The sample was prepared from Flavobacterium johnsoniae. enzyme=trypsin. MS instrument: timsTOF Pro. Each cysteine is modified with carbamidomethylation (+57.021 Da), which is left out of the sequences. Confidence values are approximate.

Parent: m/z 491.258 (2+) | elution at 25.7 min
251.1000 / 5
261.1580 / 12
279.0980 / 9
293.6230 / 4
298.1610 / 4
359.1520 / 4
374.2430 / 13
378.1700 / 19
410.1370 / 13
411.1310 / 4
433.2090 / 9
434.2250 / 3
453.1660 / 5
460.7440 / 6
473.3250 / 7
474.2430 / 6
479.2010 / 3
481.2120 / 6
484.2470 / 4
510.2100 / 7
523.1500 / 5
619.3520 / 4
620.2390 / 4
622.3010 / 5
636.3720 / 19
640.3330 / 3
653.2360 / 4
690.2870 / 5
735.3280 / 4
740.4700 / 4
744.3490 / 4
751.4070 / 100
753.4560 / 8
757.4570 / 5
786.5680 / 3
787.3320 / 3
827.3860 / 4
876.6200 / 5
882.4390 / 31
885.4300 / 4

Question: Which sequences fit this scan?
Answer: VMDYVINK (0.99)

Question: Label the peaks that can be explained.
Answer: 261.1580 y2 | 279.0980 internal DY | 374.2430 y3 | 378.1700 internal DYV | 433.2090 y7-NH3^2+ | 619.3520 y5-NH3 | 636.3720 y5 | 751.4070 y6 | 882.4390 y7

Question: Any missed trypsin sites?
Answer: None were missed.